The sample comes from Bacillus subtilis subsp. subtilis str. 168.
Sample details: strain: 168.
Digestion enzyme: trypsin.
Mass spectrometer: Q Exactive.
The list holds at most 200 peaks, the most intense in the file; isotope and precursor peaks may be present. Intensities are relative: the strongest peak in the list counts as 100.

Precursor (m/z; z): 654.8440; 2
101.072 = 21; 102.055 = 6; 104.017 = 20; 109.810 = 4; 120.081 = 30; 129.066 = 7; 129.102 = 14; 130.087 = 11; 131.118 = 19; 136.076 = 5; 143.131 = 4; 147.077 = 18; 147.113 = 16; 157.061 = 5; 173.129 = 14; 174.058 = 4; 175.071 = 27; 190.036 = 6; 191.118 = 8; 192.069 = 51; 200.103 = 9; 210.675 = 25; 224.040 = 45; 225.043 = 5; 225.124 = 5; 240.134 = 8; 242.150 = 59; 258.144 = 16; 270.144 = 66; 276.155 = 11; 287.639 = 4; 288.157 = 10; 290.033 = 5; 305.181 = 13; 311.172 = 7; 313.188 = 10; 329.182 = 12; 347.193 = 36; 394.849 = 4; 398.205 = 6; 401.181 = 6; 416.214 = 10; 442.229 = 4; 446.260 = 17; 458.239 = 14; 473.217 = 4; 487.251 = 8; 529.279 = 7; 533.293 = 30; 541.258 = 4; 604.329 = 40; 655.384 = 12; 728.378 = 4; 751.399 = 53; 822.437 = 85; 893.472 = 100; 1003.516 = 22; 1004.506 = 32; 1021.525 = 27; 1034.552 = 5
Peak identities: 893.472 (y9) | 822.437 (y8) | 270.144 (b3-H2O) | 242.150 (int(LQ)) | 751.399 (y7) | 604.329 (y6) | 347.193 (y3) | 1004.506 (y10-NH3) | 120.081 (immonium F) | 533.293 (y5) | 1021.525 (y10) | 175.071 (b2) | 1003.516 (y10-H2O) | 101.072 (immonium Q) | 147.077 (a2) | 446.260 (y4) | 147.113 (y1) | 258.144 (y2-H2O) | 129.102 (y1-H2O) | 329.182 (y3-H2O) | 276.155 (y2) | 130.087 (y1-NH3) | 288.157 (b3) | 416.214 (b4) | 313.188 (int(LQA)) | 200.103 (int(QA)) | 487.251 (b5) | 102.055 (immonium E) | 398.205 (b4-H2O) | 157.061 (b2-H2O) | 541.258 (b6-NH3)
Top candidate: SSLQAAFASVAEK
How sure: 0.99
Formula: C57H93N15O20; Theoretical neutral mass: 1307.6721 Da; Precursor mass error: +1.0 ppm; Explained intensity: 72%; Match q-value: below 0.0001; From protein: Formyltetrahydrofolate deformylase (purU, O34990); Location: 78-90; Protein's organism: Bacillus subtilis; Neutral mass: 1307.673 Da